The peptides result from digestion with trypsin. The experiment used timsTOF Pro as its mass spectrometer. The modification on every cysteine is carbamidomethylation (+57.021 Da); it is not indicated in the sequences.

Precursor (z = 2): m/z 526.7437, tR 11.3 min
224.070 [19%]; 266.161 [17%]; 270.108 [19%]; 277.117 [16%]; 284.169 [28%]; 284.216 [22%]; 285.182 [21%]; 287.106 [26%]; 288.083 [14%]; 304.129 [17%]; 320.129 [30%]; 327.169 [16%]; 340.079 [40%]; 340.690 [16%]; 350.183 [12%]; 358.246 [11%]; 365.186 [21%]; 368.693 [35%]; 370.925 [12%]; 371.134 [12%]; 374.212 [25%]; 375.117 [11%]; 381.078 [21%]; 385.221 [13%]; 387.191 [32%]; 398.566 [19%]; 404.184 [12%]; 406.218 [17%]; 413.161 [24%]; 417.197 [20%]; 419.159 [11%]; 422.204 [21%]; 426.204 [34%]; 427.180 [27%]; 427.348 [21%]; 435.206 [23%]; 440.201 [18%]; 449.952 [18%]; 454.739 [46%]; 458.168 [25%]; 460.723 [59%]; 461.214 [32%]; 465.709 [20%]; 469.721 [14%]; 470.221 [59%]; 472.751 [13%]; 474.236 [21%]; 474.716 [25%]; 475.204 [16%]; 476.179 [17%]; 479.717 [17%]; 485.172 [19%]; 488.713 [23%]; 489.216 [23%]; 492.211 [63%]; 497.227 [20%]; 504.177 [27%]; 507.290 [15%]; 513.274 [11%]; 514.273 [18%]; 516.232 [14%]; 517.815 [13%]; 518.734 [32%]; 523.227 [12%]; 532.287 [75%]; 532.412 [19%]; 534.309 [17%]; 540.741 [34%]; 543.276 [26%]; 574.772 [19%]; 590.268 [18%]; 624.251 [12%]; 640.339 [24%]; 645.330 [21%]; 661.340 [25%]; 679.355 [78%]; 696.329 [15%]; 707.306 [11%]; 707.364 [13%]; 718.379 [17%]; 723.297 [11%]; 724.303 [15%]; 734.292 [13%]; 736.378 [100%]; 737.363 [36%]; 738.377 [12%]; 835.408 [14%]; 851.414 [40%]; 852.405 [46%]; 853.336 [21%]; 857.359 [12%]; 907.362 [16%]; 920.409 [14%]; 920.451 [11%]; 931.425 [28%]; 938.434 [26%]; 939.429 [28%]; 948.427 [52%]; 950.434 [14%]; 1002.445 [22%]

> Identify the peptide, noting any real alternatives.
NSDGFFTHK (99%)

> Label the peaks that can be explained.
284.169 -> y2 | 385.221 -> y3 | 532.287 -> y4 | 679.355 -> y5 | 736.378 -> y6 | 368.693 -> y6^2 | 851.414 -> y7 | 426.204 -> y7^2 | 938.434 -> y8 | 469.721 -> y8^2 | 266.161 -> y2-H2O | 514.273 -> y4-H2O | 661.340 -> y5-H2O | 718.379 -> y6-H2O | 417.197 -> y7-H2O^2 | 920.409 -> y8-H2O | 460.723 -> y8-H2O^2 | 461.214 -> y8-NH3^2 | 504.177 -> b5-NH3 | 939.429 -> y8 iso1

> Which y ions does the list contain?
y2, y3, y4, y5, y6, y7 and y8.

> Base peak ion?
Peak at m/z 736.378, assigned y6: the last 6 residues (GFFTHK), charge 1+.

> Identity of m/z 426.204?
m/z 426.204 corresponds to y7^2, i.e. the last 7 residues (DGFFTHK), charge 2+.